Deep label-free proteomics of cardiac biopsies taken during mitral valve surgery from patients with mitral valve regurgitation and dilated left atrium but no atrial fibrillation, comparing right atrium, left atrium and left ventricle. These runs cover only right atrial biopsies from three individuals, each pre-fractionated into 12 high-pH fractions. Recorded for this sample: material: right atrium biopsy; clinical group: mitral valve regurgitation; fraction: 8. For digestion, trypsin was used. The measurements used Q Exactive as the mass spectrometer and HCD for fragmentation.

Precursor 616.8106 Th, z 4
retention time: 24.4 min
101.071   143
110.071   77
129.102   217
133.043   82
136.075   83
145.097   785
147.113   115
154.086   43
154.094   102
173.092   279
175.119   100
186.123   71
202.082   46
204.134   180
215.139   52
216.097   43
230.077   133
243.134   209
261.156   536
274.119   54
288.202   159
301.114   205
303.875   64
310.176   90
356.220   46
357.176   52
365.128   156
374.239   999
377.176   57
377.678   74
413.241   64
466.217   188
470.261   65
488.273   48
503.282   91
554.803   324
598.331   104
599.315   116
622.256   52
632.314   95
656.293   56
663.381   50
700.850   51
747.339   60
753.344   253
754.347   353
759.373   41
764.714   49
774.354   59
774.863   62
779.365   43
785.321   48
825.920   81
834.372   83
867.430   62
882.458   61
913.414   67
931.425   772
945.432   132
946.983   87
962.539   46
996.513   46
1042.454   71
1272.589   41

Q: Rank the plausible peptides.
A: TANDAVELHIKNVQPSDQGHYK [99%]

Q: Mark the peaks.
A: 101.071 imm. Q | 110.071 imm. H | 129.102 y(1)-H2O | 136.075 imm. Y | 145.097 a(2) | 147.113 y(1) | 173.092 b(2) | 301.114 int AND | 310.176 y(2) | 413.241 int AVEL | 466.217 y(8)++ | 622.256 int PSDQGH | 632.314 y(5) | 700.850 y(12)++ | 747.339 y(6) | 764.714 y(20)+++ | 825.920 y(14)++ | 834.372 y(7) | 882.458 y(15)++ | 913.414 y(8)-H2O | 931.425 y(8) | 946.983 y(16)++ | 996.513 y(17)++ | 1042.454 y(9)-NH3 | 1272.589 y(11)

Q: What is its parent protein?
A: Prostaglandin F2 receptor negative regulator (PTGFRN, Q9P2B2), residues 97 to 118.

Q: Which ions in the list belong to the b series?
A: b2.